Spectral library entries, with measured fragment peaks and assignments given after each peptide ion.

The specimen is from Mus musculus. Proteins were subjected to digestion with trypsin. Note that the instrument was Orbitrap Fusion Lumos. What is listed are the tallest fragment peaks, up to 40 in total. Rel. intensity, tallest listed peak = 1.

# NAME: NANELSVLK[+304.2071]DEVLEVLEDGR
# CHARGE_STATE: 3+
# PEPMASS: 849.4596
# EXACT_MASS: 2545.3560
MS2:
120.0806 [0.325]
136.0755 [0.240]
158.0922 [0.452] a2+
175.1188 [0.313] y1+
186.0871 [0.526] b2+
226.0820 [0.203] internal NE-H2O
230.1700 [0.411]
232.1401 [1.000] y2+
244.0925 [0.413] internal NE
283.1033 [0.192] b3-NH3+
300.1301 [0.233] b3+
305.2142 [0.489] intact tag
347.1673 [0.198] y3+
357.1766 [0.178] internal NEL
388.2877 [0.370]
418.2985 [0.221]
429.1728 [0.320] b4+
451.3199 [0.566]
538.3517 [0.177]
589.2937 [0.245] y5+
652.3981 [0.219]
688.3621 [0.376] y6+
790.4413 [0.172]
817.4044 [0.356] y7+
889.5297 [0.182]
930.4883 [0.702] y8+
952.4877 [0.392]
959.5433 [0.168] y14++
970.4976 [0.438]
1029.5563 [0.396] y9+
1059.6021 [0.245] y16++
1083.5800 [0.274]
1158.5981 [0.465] y10+
1273.6248 [0.622] y11+
1549.8024 [0.263]
1663.8905 [0.227]
1704.9250 [0.348]
1818.0076 [0.625]
2004.1078 [0.519]
2389.2131 [0.247]
$$$$
Estimated probability: 99%

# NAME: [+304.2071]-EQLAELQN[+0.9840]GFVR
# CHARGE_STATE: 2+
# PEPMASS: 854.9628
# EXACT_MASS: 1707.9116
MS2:
120.0806 [0.086] Imm-F
136.0755 [0.035]
158.0922 [0.049] y1-NH3+
159.0915 [0.045]
175.1188 [0.241] y1+
175.1439 [0.053]
177.1020 [0.033] internal GF-CO
205.0969 [0.046] internal GF
230.1700 [0.087]
257.1605 [0.092] y2-NH3+
276.1916 [0.062]
278.0623 [0.033]
305.2141 [0.067] intact tag
320.1238 [0.034] internal N[+0.9840]GF
390.2343 [0.038]
406.2615 [0.039] a1+
434.2566 [0.104] b1+
447.2557 [0.118]
451.3196 [0.041]
461.2502 [0.059] y4-NH3+
478.2767 [1.000] y4+
504.2558 [0.046]
547.2980 [0.086]
562.3151 [0.118] b2+
575.2930 [0.074]
576.2770 [0.056] y5-NH3+
593.3035 [0.200] y5+
633.3343 [0.055]
675.3986 [0.074] b3+
690.3555 [0.131]
746.4352 [0.060] b4+
777.3876 [0.258]
834.4454 [0.083] y7+
875.4777 [0.105] b5+
890.4714 [0.056]
891.4739 [0.068]
1003.5555 [0.038]
1534.7689 [0.066]
1552.7900 [0.432]
1708.9155 [0.066] precursor+
$$$$
Estimated probability: 99%